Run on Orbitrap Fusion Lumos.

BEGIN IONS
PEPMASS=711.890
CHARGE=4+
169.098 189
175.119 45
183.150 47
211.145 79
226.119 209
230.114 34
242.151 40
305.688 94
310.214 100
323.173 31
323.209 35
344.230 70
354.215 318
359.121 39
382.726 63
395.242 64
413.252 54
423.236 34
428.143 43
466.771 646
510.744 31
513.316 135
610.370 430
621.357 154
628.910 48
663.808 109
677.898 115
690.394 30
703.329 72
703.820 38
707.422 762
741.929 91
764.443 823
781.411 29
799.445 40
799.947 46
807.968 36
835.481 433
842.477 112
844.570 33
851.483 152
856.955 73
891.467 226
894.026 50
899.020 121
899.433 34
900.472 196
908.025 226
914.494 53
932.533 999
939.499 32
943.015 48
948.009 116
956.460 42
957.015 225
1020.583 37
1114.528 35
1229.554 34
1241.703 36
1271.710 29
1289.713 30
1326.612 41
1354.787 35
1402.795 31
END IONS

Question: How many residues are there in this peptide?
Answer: Length: 26 residues.

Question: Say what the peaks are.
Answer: 169.098 (int(PA)) | 175.119 (y1+) | 183.150 (int(PI-CO)) | 211.145 (int(PI)) | 226.119 (int(PQ)) | 242.151 (int(IQ)) | 305.688 (y5++) | 310.214 (int(VPI)) | 323.173 (int(PPQ)) | 323.209 (int(PPK)) | 344.230 (b3+) | 354.215 (y6++) | 359.121 (int(QDD)) | 382.726 (y7++) | 413.252 (b4-H3PO4+) | 466.771 (y9++) | 513.316 (y4+) | 610.370 (y5+) | 621.357 (b11++) | 628.910 (b12-H3PO4++) | 677.898 (b12++) | 690.394 (y6-NH3+) | 707.422 (y6+) | 741.929 (b13++) | 764.443 (y7+) | 799.445 (b14++) | 799.947 (b14++ isotope) | 807.968 (b15-H3PO4++) | 835.481 (y8+) | 851.483 (b16-H3PO4++) | 856.955 (b15++) | 891.467 (b16-H2O++) | 900.472 (b16++) | 908.025 (b17-H3PO4++) | 914.494 (b8-H2O+) | 948.009 (b17-H2O++) | 957.015 (b17++) | 1020.583 (b20-H3PO4++) | 1241.703 (b11+) | 1354.787 (b12+)

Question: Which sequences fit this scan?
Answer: KSKS(+79.97)PPKVPIVIQDDSLPAGPPPQIR
Reliability: 0.95

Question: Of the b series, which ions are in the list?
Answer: b3, b11, b12, b13, b14, b15, b16 and b17.

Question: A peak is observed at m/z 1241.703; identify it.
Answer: For m/z 1241.703, the assignment is b11+: the first 11 residues (KSKSPPKVPIV), charge 1+.